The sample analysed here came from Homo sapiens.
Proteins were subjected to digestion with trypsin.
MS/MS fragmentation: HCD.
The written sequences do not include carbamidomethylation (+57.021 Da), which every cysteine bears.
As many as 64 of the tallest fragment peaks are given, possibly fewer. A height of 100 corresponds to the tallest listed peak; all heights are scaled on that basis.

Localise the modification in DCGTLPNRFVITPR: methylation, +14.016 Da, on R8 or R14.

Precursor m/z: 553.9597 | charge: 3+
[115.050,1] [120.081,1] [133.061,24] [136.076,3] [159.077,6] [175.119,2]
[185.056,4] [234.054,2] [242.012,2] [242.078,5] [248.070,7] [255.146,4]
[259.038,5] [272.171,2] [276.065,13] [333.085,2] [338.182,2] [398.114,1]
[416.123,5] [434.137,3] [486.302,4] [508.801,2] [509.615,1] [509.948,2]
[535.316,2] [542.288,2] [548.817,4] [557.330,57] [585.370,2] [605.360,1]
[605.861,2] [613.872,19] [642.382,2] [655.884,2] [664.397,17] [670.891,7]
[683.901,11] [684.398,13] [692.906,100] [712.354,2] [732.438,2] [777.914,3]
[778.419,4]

The modification must be on R8, not on R14, to fit y1 at 175.119, y4 at 486.302 and y6 at 732.438. The site of modification is R8; the peptide is DCGTLPNR[Methyl]FVITPR.

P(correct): 0.99
Peak labels:
  692.906 y12(2+)
  557.330 y9(2+)
  613.872 y10(2+)
  664.397 y11(2+)
  684.398 y12-NH3(2+)
  276.065 b2
  683.901 y12-H2O(2+)
  248.070 a2
  159.077 internal GT
  416.123 b4-H2O
  548.817 y9-NH3(2+)
  255.146 y2-NH3
  486.302 y4
  434.137 b4
  732.438 y6
  175.119 y1
  333.085 b3
  508.801 y8(2+)
  655.884 y11-NH3(2+)
  272.171 y2
  585.370 y5
  605.861 y10-NH3(2+) isotope
  605.360 y10-NH3(2+)
  120.081 imm F